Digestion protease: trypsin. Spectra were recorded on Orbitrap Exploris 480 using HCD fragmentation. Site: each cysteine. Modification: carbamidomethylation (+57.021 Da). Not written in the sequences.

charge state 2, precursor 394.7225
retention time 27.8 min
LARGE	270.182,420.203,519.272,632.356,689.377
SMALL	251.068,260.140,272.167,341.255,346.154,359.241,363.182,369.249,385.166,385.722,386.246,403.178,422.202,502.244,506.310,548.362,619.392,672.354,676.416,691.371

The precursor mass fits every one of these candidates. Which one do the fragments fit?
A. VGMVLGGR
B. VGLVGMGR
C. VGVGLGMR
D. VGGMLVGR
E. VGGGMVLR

The answer is B.

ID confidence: probable
Fragment annotation:
| m/z | ion |
|---|---|
| 260.14 | y5++ |
| 270.18 | b3 |
| 341.26 | a4 |
| 346.15 | y3-NH3 |
| 363.18 | y3 |
| 369.25 | b4 |
| 385.72 | parent-H2O++ |
| 403.18 | y4-NH3 |
| 420.20 | y4 |
| 502.24 | y5-NH3 |
| 519.27 | y5 |
| 632.36 | y6 |
| 672.35 | y7-NH3 |
| 689.38 | y7 |